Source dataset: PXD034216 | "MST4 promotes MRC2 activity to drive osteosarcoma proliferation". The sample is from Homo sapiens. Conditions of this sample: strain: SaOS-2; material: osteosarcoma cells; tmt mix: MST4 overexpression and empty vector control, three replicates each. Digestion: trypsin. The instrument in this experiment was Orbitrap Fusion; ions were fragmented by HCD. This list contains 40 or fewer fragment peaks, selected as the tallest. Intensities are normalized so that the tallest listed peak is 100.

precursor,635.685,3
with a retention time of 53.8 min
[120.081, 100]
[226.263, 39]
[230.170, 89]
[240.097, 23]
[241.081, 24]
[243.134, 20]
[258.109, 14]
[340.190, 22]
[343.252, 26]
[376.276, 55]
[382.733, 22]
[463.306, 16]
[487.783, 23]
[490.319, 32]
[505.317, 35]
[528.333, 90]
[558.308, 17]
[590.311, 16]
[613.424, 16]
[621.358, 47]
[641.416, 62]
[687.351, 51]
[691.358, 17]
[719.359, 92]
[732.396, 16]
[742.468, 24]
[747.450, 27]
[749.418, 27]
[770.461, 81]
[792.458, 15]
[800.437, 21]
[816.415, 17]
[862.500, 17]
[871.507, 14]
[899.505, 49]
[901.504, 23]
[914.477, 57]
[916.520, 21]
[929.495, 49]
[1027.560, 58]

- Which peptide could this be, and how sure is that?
    [+229.1629]-AQEELNLMLEEK[+229.1629], probability 99%

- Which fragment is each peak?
  230.17 -> cleaved tag, 376.28 -> y1, 505.32 -> y2, 558.31 -> b3, 687.35 -> b4, 747.45 -> y4, 800.44 -> b5, 914.48 -> b6, 1027.56 -> b7

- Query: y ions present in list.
  y1, y2 and y4.

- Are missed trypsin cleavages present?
  Zero.

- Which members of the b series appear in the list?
  b3, b4, b5, b6 and b7.